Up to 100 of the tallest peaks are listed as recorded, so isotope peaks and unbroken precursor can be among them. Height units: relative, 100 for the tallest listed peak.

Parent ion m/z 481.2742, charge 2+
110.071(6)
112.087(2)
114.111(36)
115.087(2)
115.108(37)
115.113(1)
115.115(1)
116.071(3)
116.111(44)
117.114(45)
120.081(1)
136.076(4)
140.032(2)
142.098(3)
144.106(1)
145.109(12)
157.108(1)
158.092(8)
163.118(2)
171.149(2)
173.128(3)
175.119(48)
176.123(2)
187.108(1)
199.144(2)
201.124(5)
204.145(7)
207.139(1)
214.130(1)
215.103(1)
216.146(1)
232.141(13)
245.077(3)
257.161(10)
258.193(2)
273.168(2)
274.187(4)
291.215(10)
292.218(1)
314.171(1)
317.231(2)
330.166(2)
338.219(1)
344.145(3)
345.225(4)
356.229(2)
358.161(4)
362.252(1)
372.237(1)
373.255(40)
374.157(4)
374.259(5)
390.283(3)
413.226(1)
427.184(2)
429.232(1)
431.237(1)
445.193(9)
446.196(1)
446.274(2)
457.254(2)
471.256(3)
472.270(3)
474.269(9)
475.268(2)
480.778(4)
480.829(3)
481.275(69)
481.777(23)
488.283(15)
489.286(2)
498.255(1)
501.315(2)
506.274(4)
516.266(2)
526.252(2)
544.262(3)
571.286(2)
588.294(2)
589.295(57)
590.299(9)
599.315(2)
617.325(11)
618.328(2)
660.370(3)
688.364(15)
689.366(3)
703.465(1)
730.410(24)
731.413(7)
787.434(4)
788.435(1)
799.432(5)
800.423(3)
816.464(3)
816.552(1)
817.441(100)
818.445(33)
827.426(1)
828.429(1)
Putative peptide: (+144.10)-SLEDVVR
Reliability: 99%
Mods: an iTRAQ 4-plex tag on the N-terminus
Elemental formula: C38[13C]3H72N11[15N]O14
Theoretical neutral mass: 960.5362 Da
Mass error: -2.4 ppm
Intensity explained: 71%
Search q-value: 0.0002
Species: Mus musculus
Precursor neutral mass: 960.534 Da
Fragment matches: y1 = 175.12 | y2 = 274.19 | y3 = 373.26 | y4 = 488.28 | y5 = 617.33 | y6 = 730.41 | b1 = 232.14 | b2 = 345.23 | b3 = 474.27 | b4 = 589.30 | b5 = 688.36 | b6 = 787.43 | y1-H2O = 157.11 | y1-NH3 = 158.09 | y2-NH3 = 257.16 | y3-NH3 = 356.23 | y4-NH3 = 471.26 | y5-H2O = 599.32 | b4-H2O = 571.29 | a1 = 204.15 | a2 = 317.23 | a3 = 446.27 | a5 = 660.37 | precursor-H2O++ = 472.27 | precursor++ = 481.28 | int. VV-CO = 171.15 | int. DV-CO = 187.11 | int. VV = 199.14 | int. DV = 215.10 | int. ED = 245.08 | int. DVV = 314.17 | int. EDV = 344.15 | int. LED = 358.16 | imm. R-NH3 = 112.09 | whole tag = 145.11 | tag reporter = 114.11 | tag reporter = 115.11 | tag reporter = 115.11 | tag reporter = 115.12 | tag reporter = 116.11 | tag reporter = 117.11 | y1 isotope = 176.12 | y3 isotope = 374.26 | b3 isotope = 475.27 | precursor++ isotope = 481.78 | y4 isotope = 489.29 | b4 isotope = 590.30 | y5 isotope = 618.33 | b5 isotope = 689.37 | y6 isotope = 731.41 | b6 isotope = 788.44

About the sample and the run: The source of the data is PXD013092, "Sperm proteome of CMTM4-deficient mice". The sample analysed here came from Mus musculus. Experimental condition: material: sperm; itraq mix: Cmtm4 knockout and wild type. The peptides come from proteins digested with trypsin. Mass spectrometer: Q Exactive.